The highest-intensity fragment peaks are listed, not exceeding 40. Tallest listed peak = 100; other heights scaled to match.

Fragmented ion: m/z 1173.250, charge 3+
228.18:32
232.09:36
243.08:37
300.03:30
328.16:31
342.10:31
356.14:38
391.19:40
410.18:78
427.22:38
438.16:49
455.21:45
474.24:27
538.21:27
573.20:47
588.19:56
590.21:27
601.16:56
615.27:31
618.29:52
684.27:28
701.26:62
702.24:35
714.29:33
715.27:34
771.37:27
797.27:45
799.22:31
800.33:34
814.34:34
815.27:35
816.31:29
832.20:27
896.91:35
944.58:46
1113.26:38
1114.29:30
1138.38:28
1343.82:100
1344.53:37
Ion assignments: 232.09 y2, 588.19 y5, 701.26 y6, 800.33 y7, 474.24 y8++, 944.58 y16++, 1343.82 y24++, 342.10 b4, 455.21 b5, 618.29 b6, 832.20 b8, 684.27 y6-NH3, 438.16 b5-NH3, 714.29 b7-NH3, 814.34 b8-H2O, 771.37 b15-H2O++, 590.21 a6, 228.18 b3 or b5++, 702.24 y6 M+1
Peptide call: VGANLYLTPPNSQGFAPHYDDIEAFVIQVEGR (good)
Calculated monoisotopic mass: 3516.7314 Da
Intensity explained: 50%
From protein: Bifunctional lysine-specific demethylase and histidyl-hydroxylase NO66 (NO66, Q7K4H4)
Protein's organism: Drosophila melanogaster
Observed mass: 3516.728 Da

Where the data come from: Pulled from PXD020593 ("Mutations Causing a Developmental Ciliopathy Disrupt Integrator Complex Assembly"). Species in the dataset: Drosophila melanogaster and Homo sapiens. Digestion: trypsin. Mass spectrometer used: Orbitrap Fusion. Fragment tolerance: 0.5 m/z.